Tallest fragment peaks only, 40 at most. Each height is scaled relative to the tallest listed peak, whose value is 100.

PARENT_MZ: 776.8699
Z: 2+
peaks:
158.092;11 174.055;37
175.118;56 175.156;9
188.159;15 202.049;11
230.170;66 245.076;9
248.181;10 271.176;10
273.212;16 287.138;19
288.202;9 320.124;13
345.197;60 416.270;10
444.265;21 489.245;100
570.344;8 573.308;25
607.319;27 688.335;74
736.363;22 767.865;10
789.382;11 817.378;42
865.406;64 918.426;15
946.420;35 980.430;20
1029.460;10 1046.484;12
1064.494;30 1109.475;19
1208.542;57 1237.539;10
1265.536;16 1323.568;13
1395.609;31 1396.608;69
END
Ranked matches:
  [TMT6plex]-DVEDEETW[Dioxidation]IR (prob. 90%)
Modified residues: a TMT 6/10/11-plex tag on the N-terminus and dioxidation on W8
Molecular formula: C63[13C]4H102N15[15N]O26
Monoisotopic mass: 1551.7256 Da
Mass error: -0.2 ppm
Explained intensity: 75%
Bonds covered: 8 of 9
Species: Mus musculus
Neutral mass: 1551.725 Da
Residues whose order the peaks leave open: T7-W8
Annotation:
m/z 489.245: y3-NH3
m/z 688.335: b4
m/z 230.170: whole tag
m/z 865.406: y6
m/z 345.197: b1
m/z 1208.542: y9
m/z 175.118: y1
m/z 817.378: b5
m/z 946.420: b6
m/z 607.319: y4
m/z 573.308: b3
m/z 736.363: y5
m/z 444.265: b2
m/z 980.430: y7
m/z 1109.475: y8
m/z 1265.536: b8
m/z 918.426: a6
m/z 320.124: int(TW[Dioxidation])
m/z 789.382: a5
m/z 158.092: y1-NH3
m/z 416.270: a2
m/z 271.176: y2-NH3
m/z 1029.460: b7-H2O
m/z 1237.539: a8
m/z 767.865: p-H2O^2
m/z 288.202: y2
m/z 245.076: int(ED)

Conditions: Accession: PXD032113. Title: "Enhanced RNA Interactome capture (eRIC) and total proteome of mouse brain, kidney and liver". The sample analysed here came from Mus musculus. Recorded for this sample: strain: C57BL/6J; genotype: wild type. Protease: trypsin. The experiment used Orbitrap Fusion Lumos as its mass spectrometer.